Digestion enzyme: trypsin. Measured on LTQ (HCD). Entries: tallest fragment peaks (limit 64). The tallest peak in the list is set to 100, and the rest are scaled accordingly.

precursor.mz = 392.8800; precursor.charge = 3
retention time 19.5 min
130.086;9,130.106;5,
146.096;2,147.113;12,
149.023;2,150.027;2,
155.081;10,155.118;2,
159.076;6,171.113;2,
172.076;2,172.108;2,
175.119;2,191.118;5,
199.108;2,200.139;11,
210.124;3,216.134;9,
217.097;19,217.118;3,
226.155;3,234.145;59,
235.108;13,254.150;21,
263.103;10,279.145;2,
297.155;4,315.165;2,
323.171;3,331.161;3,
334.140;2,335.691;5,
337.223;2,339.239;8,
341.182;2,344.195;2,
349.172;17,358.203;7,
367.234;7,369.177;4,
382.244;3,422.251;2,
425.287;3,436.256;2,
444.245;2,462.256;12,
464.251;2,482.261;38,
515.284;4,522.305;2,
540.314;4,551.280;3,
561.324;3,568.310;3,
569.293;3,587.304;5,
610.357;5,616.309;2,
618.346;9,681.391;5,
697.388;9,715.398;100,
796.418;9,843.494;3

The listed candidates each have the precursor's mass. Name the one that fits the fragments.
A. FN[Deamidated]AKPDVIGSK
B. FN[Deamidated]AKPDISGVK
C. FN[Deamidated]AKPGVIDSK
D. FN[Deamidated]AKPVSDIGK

FN[Deamidated]AKPGVIDSK, choice C. b and y ions matched to peaks: 10 for A, 9 for B, 14 for C and 9 for D.

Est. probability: 99%
Peak identities:
y_1 147.113
y_2 234.145
y_3 349.172
y_4 462.256
y_5 561.324
y_6 618.346
y_7 715.398
y_7²⁺ 358.203
y_8 843.494
y_8²⁺ 422.251
y_10²⁺ 515.284
b_2 263.103
b_3 334.140
b_6 616.309
y_1-NH3 130.086
y_2-H2O 216.134
y_2-NH3 217.118
y_3-H2O 331.161
y_4-H2O 444.245
y_7-H2O 697.388
a_2 235.108
internal-PG 155.081
internal-AK 200.139
internal-KP 226.155
internal-PGV 254.150
internal-N[Deamidated]AK 315.165
internal-PGVI 367.234
internal-KPGV 382.244
internal-PGVID 482.261
internal-PGVIDS 569.293